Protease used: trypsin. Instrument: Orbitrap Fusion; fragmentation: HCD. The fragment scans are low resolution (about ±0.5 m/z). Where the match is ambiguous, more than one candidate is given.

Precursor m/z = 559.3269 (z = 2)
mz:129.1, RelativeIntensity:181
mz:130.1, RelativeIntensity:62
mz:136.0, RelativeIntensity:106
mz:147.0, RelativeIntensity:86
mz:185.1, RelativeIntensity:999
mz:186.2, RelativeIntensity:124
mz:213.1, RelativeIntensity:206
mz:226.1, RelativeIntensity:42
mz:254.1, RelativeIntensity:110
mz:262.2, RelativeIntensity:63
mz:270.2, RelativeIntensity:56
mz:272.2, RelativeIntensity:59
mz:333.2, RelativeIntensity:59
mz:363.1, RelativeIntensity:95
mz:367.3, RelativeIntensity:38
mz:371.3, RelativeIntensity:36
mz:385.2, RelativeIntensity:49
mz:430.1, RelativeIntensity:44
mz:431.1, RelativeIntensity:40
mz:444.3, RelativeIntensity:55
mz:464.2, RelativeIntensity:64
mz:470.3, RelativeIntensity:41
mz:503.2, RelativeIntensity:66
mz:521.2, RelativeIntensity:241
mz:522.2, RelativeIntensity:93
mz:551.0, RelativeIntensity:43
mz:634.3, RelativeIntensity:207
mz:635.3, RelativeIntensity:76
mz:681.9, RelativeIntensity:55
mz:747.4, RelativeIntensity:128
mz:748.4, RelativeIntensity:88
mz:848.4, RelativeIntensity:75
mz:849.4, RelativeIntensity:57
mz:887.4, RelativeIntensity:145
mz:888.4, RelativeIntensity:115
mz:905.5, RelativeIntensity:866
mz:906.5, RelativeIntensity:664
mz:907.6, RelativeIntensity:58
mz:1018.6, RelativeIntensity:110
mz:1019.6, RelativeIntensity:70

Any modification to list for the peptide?
No, there is none to report.

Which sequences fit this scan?
1. VIGTLLGTTDK [confident]

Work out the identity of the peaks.
185.1 a2+, 905.5 y9+, 521.2 y5+, 634.3 y6+, 213.1 b2+, 129.1 y1-H2O+, 887.4 y9-H2O+, 747.4 y7+, 1018.6 y10+, 363.1 y3+, 522.2 y5+ isotope, 147.0 y1+, 635.3 y6+ isotope, 848.4 y8+, 1019.6 y10+ isotope, 503.2 y5-H2O+, 464.2 y4+, 262.2 y2+, 270.2 b3+, 444.3 y9-H2O++, 371.3 b4+

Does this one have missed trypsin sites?
Count: 0.

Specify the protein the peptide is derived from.
Eukaryotic translation initiation factor 3 subunit F (EIF3F, A0A248RGK4), residues 44 to 54 (other genes whose proteins hold it: 3).